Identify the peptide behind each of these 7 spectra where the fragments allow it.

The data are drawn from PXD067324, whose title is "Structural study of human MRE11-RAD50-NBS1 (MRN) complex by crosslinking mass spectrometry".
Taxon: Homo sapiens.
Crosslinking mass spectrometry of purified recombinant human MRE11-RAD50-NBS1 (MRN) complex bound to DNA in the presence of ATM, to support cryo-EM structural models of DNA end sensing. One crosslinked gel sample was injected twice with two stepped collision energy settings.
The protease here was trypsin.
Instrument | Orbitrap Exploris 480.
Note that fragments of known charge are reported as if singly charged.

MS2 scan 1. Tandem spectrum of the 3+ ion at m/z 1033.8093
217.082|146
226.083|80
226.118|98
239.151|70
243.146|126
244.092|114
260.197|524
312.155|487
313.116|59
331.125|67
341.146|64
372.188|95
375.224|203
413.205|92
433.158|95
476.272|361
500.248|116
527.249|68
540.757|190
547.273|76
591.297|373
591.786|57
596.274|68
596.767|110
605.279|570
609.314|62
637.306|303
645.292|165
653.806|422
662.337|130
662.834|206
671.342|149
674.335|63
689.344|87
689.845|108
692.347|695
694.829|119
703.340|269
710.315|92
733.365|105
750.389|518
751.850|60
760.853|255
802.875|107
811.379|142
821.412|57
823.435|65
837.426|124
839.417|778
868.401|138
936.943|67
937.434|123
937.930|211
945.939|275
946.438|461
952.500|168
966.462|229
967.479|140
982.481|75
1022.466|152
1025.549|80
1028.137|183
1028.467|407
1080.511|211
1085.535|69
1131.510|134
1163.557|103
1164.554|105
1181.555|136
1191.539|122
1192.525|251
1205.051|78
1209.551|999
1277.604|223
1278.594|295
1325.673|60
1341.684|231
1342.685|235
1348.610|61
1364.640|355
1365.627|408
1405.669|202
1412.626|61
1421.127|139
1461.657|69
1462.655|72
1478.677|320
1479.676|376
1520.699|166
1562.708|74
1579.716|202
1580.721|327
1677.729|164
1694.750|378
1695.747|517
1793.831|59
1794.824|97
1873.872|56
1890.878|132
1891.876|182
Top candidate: NKEQHLSENEPVDTNSD[-18.0106]NNLFTDTDLK (75%) or NKEQHLSENEPVDTNS[-18.0106]DNNLFTDTDLK (15%)
Localization is not certain.
Species: Homo sapiens | Precursor neutral mass: 3098.406 Da
Interpreted peaks (first sequence):
| m/z | ion |
|---|---|
| 217.08 | int SE |
| 226.08 | int EN-H2O |
| 226.12 | b2-NH3 |
| 243.15 | b2 |
| 244.09 | int EN |
| 260.20 | y2 |
| 312.16 | int PVD |
| 313.12 | int SEN-H2O |
| 331.13 | int SEN |
| 341.15 | int NEP |
| 372.19 | b3 |
| 375.22 | y3 |
| 413.21 | int PVDT |
| 433.16 | int TDTD |
| 476.27 | y4 |
| 500.25 | b4 |
| 527.25 | int PVDTN |
| 540.76 | b9^2 |
| 591.30 | y5 |
| 596.27 | b10-H2O^2 |
| 596.77 | b10-NH3^2 |
| 605.28 | b10^2 |
| 609.31 | a5 |
| 637.31 | b5 |
| 645.29 | b11-NH3^2 |
| 653.81 | b11^2 |
| 674.34 | y6-H2O |
| 692.35 | y6 |
| 694.83 | b12-NH3^2 |
| 703.34 | b12^2 |
| 733.37 | b6-NH3 |
| 750.39 | b6 |
| 751.85 | b13-H2O^2 |
| 760.85 | b13^2 |
| 811.38 | b14^2 |
| 821.41 | y7-H2O |
| 837.43 | b7 |
| 839.42 | y7 |
| 868.40 | b15^2 |
| 936.94 | y17-H2O^2 |
| 937.43 | y17-NH3^2 |
| 937.93 | y17-NH3^2 M+1 |
| 945.94 | y17^2 |
| 946.44 | y17^2 M+1 |
| 952.50 | y8 |
| 966.46 | b8 |
| 1028.14 | precursor-NH3^3 |
| 1028.47 | precursor-NH3^3 M+1 |
| 1080.51 | b9 |
| 1163.56 | y10-NH3 |
| 1164.55 | y10-NH3 M+1 |
| 1181.56 | a10 |
| 1191.54 | b10-H2O |
| 1192.53 | b10-NH3 |
| 1209.55 | b10 |
| 1277.60 | y11 |
| 1364.64 | y12 |
| 1405.67 | b12 |
| 1461.66 | y13-NH3 |
| 1462.66 | y13-NH3 M+1 |
| 1478.68 | y13 |
| 1479.68 | y13 M+1 |
| 1520.70 | b13 |
| 1562.71 | y14-NH3 |
| 1579.72 | y14 |
| 1580.72 | y14 M+1 |
| 1677.73 | y15-NH3 |
| 1694.75 | y15 |
| 1695.75 | y15 M+1 |
| 1793.83 | y16 |
| 1794.82 | y16 M+1 |
| 1890.88 | y17 |
| 1891.88 | y17 M+1 |

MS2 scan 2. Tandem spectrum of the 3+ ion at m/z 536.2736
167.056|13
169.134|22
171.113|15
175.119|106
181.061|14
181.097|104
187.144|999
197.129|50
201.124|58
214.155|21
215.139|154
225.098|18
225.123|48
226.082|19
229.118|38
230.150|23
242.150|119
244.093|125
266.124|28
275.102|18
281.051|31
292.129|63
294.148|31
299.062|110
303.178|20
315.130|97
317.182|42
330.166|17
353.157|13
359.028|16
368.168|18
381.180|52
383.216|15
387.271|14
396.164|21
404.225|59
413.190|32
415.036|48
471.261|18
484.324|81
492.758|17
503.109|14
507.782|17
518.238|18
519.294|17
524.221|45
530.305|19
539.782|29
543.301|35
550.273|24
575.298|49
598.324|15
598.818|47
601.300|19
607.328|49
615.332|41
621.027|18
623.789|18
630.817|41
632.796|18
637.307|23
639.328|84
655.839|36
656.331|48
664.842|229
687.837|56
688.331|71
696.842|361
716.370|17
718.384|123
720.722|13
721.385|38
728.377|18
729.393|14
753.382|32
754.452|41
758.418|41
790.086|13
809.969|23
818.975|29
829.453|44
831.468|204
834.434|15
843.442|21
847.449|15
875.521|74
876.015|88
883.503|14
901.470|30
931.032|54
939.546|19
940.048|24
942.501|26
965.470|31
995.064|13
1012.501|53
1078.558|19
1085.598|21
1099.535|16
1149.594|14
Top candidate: TLDQAIMKFH[+57.0215]SMK (35%) or TLDQAIMKFHSM[+57.0215]K (20%) or TLDQAIMK[+57.0215]FHSMK (15%)
Localization is not certain.
Precursor neutral mass: 1605.799 Da
Interpreted peaks (first sequence):
| m/z | ion |
|---|---|
| 187.14 | a2 |
| 197.13 | b2-H2O |
| 215.14 | b2 |
| 315.13 | int DQA |
| 330.17 | b3 |
| 539.78 | y8^2 |
| 575.30 | y9^2 |
| 630.82 | y10-NH3^2 |
| 639.33 | y10^2 |
| 656.33 | b11-H2O^2 |
| 687.84 | y11-H2O^2 |
| 688.33 | y5-H2O |
| 696.84 | y11^2 |
| 753.38 | y12^2 |
| 834.43 | y6 |
| 901.47 | b8 |
| 965.47 | y7 |
| 1078.56 | y8 |
| 1149.59 | y9 |

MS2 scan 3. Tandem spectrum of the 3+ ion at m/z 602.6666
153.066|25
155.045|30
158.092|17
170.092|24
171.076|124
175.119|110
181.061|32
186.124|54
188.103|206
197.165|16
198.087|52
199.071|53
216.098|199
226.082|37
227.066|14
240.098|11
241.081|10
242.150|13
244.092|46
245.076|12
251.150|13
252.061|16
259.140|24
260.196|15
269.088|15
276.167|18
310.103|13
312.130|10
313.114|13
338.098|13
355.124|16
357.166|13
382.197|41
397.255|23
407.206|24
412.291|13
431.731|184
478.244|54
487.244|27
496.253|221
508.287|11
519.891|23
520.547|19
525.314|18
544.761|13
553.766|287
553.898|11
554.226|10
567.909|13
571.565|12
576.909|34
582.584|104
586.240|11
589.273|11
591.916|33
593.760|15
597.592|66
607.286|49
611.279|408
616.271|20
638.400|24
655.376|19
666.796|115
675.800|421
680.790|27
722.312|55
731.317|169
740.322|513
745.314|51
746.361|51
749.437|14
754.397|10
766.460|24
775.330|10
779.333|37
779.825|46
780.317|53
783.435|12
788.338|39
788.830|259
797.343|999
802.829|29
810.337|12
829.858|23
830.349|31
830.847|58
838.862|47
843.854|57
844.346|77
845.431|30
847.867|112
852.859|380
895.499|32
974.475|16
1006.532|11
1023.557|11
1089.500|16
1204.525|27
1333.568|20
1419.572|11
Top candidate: K[+57.0215]LIQDQQEQIQHLK (30%) or [+57.0215]-KLIQDQQEQIQHLK (5%)
Localization is not certain.
Precursor neutral mass: 1804.978 Da
Interpreted peaks (first sequence):
| m/z | ion |
|---|---|
| 260.20 | y2 |
| 397.26 | y3 |
| 412.29 | b3 |
| 508.29 | y4-NH3 |
| 525.31 | y4 |
| 638.40 | y5 |
| 655.38 | b5 |
| 749.44 | y6-NH3 |
| 754.40 | y12^2 |
| 766.46 | y6 |
| 783.44 | b6 |
| 895.50 | y7 |
| 1006.53 | y8-NH3 |
| 1023.56 | y8 |

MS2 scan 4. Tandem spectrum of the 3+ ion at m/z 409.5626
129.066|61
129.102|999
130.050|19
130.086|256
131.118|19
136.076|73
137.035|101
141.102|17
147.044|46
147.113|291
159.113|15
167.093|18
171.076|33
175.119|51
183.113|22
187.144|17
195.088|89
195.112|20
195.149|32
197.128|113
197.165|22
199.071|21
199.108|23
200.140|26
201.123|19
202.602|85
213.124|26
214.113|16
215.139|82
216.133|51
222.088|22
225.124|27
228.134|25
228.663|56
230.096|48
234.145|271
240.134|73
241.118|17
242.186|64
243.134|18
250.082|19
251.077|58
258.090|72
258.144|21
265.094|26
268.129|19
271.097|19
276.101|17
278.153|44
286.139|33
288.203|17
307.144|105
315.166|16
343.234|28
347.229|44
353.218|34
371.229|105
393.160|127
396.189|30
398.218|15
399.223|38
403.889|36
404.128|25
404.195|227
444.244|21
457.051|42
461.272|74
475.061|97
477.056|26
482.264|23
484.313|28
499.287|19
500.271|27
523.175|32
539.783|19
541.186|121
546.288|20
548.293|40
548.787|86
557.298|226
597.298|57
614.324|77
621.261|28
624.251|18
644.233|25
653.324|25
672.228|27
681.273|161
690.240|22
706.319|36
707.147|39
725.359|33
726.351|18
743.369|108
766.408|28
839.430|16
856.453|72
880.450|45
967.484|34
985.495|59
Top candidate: LKEIEH[+15.9949]NLSK (90%)
PTMs: oxidation on H6 | Backbone bonds with an ion: 9 of 9 | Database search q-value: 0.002 | Species: Homo sapiens | Precursor neutral mass: 1225.666 Da | Stretches of unproven order: none
Interpreted peaks:
| m/z | ion |
|---|---|
| 129.10 | y1-H2O |
| 130.09 | y1-NH3 |
| 147.11 | y1 |
| 216.13 | y2-H2O |
| 234.15 | y2 |
| 242.19 | b2 |
| 315.17 | int NLS |
| 343.23 | a3 |
| 347.23 | y3 |
| 353.22 | b3-H2O |
| 371.23 | b3 |
| 396.19 | int IEH[+15.9949] |
| 403.89 | precursor-NH3^3 |
| 444.24 | y4-NH3 |
| 461.27 | y4 |
| 484.31 | b4 |
| 500.27 | int KEIE |
| 548.29 | y9-H2O^2 |
| 548.79 | y9-NH3^2 |
| 557.30 | y9^2 |
| 597.30 | y5-NH3 |
| 614.32 | y5 |
| 725.36 | y6-H2O |
| 743.37 | y6 |
| 766.41 | b6 |
| 839.43 | y7-NH3 |
| 856.45 | y7 |
| 880.45 | b7 |
| 967.48 | y8-H2O |
| 985.50 | y8 |

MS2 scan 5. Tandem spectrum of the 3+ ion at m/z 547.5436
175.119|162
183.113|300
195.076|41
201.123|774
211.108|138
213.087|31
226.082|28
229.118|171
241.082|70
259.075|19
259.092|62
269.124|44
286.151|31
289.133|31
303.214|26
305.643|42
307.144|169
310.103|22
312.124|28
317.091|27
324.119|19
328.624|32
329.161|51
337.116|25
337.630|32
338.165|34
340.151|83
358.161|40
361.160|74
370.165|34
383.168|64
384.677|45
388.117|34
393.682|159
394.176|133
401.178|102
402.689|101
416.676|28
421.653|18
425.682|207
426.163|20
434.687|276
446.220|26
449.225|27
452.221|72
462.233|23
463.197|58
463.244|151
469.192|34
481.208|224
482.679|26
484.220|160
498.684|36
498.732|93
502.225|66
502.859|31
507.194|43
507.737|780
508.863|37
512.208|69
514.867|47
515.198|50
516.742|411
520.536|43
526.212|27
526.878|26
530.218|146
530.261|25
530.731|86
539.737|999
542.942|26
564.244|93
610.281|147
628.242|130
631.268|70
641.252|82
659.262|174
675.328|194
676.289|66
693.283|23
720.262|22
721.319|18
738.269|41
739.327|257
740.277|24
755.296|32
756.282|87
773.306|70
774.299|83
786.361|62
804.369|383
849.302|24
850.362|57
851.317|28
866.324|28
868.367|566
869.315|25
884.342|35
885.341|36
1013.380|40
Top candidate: ERDEEN[-17.0265]QEM[+15.9949]SSC[+57.0215]K (60%) or ERDEENQ[-17.0265]EM[+15.9949]SSC[+57.0215]K (10%)
Localization is not certain.
Precursor neutral mass: 1639.609 Da
Interpreted peaks (first sequence):
| m/z | ion |
|---|---|
| 269.12 | b2-NH3 |
| 286.15 | b2 |
| 289.13 | y2-H2O |
| 307.14 | y2 |
| 383.17 | b3-H2O |
| 394.18 | y3 |
| 401.18 | b3 |
| 463.20 | y4-H2O |
| 481.21 | y4 |
| 482.68 | y8-H2O^2 |
| 498.68 | b8-NH3^2 |
| 502.23 | a4 |
| 507.19 | b8^2 |
| 512.21 | b4-H2O |
| 526.21 | precursor-CH4SO^3 |
| 530.22 | b4 |
| 564.24 | y5-CH4SO |
| 628.24 | y5 |
| 631.27 | a5 |
| 641.25 | b5-H2O |
| 659.26 | b5 |
| 693.28 | y6-CH4SO |
| 738.27 | b6-H2O |
| 756.28 | b6 |
| 866.32 | b7-H2O |
| 884.34 | b7 |
| 885.34 | y7 |
| 1013.38 | b8 |

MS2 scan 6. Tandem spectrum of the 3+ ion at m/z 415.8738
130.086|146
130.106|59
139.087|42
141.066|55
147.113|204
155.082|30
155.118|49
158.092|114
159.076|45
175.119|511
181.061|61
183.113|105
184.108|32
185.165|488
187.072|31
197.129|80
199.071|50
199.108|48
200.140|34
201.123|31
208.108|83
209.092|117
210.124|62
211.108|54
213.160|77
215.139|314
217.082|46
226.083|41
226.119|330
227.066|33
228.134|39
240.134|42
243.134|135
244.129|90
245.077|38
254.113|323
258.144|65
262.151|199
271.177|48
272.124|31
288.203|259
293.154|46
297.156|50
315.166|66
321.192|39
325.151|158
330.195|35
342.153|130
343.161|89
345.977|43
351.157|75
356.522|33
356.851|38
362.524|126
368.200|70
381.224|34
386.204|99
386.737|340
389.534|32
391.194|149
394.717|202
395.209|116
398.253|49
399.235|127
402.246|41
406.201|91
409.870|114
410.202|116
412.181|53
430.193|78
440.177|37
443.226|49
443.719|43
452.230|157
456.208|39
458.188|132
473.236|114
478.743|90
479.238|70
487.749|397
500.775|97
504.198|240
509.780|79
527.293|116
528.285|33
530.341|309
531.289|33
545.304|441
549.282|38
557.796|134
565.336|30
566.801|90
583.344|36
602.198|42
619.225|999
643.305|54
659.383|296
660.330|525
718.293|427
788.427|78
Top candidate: [+27.9949]-DKADKDEQIR (85%) or DK[+27.9949]ADKDEQIR (5%)
Localization is not certain.
PTMs: formylation on the N-terminus | Backbone bonds with an ion: 8 of 9 | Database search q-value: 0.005 | Species: Homo sapiens | Precursor neutral mass: 1244.600 Da | Stretches of unproven order: E7-Q8
Interpreted peaks (first sequence):
| m/z | ion |
|---|---|
| 158.09 | y1-NH3 |
| 175.12 | y1 |
| 244.13 | a2 |
| 254.11 | b2-H2O |
| 271.18 | y2-NH3 |
| 272.12 | b2 |
| 288.20 | y2 |
| 315.17 | a3 |
| 325.15 | b3-H2O |
| 342.15 | b6-H2O^2 |
| 343.16 | b3 |
| 351.16 | b6^2 |
| 368.20 | y9^3 |
| 386.20 | y6-NH3^2 |
| 394.72 | y6^2 |
| 398.25 | y3-H2O |
| 399.24 | y3-NH3 |
| 409.87 | precursor-H2O^3 |
| 410.20 | precursor-NH3^3 |
| 430.19 | a4 |
| 440.18 | b4-H2O |
| 443.23 | y7-H2O^2 |
| 443.72 | y7-NH3^2 |
| 452.23 | y7^2 |
| 458.19 | b4 |
| 478.74 | y8-H2O^2 |
| 479.24 | y8-NH3^2 |
| 487.75 | y8^2 |
| 527.29 | y4-H2O |
| 545.30 | y4 |
| 643.31 | y5-NH3 |
| 660.33 | y5 |
| 788.43 | y6 |

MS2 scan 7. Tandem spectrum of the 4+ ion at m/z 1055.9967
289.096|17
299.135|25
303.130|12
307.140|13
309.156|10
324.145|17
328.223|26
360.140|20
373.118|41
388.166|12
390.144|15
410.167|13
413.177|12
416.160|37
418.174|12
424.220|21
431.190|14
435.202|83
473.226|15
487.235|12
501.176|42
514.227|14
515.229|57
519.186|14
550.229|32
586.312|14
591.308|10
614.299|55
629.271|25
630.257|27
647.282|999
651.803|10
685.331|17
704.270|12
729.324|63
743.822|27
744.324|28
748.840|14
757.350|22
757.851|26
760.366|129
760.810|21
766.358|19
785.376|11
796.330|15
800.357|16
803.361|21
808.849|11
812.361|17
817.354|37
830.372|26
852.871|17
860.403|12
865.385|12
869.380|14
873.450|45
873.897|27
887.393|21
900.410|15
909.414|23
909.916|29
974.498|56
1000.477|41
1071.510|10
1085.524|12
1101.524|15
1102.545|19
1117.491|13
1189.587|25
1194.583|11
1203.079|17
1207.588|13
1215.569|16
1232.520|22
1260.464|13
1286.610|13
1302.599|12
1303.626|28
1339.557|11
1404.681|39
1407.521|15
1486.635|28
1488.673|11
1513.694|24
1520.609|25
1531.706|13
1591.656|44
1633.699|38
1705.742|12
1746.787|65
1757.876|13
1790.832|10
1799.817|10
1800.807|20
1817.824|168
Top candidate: LITEEN[+0.9840]EEEHNFFLAPGTC[+57.0215]VVDTGITNSQTLIPDC[+57.0215]QK (80%) or LITEENEEEHN[+0.9840]FFLAPGTC[+57.0215]VVDTGITNSQTLIPDC[+57.0215]QK (15%)
Localization is not certain.
Species: Homo sapiens | Precursor neutral mass: 4219.958 Da
Interpreted peaks (first sequence):
| m/z | ion |
|---|---|
| 289.10 | int C[+57.0215]Q |
| 303.13 | int TNS |
| 324.15 | y5^2 |
| 328.22 | b3 |
| 360.14 | int TEE |
| 373.12 | int PDC[+57.0215] |
| 416.16 | int PGTC[+57.0215] |
| 418.17 | y3-NH3 |
| 431.19 | int TNSQ |
| 435.20 | y3 |
| 473.23 | int ITEE |
| 501.18 | int PDC[+57.0215]Q |
| 515.23 | int PGTC[+57.0215]V |
| 550.23 | y4 |
| 586.31 | b5 |
| 614.30 | int PGTC[+57.0215]VV |
| 629.27 | y5-H2O |
| 630.26 | y5-NH3 |
| 647.28 | y5 |
| 743.82 | b12^2 |
| 744.32 | b12^2 M+1 |
| 760.37 | y6 |
| 808.85 | b13-NH3^2 |
| 812.36 | b7-H2O |
| 817.35 | b13^2 |
| 830.37 | b7 |
| 865.39 | b14-NH3^2 |
| 873.45 | y7 |
| 873.90 | b14^2 |
| 900.41 | b15-H2O^2 |
| 909.41 | b15^2 |
| 909.92 | b15^2 M+1 |
| 974.50 | y8 |
| 1085.52 | y9-NH3 |
| 1189.59 | y10 |
| 1286.61 | y11-NH3 |
| 1303.63 | y11 |
| 1339.56 | b11 |
| 1404.68 | y12 |
| 1486.64 | b12 |
| 1633.70 | b13 |
| 1746.79 | b14 |
| 1799.82 | b15-H2O |
| 1800.81 | b15-NH3 |
| 1817.82 | b15 |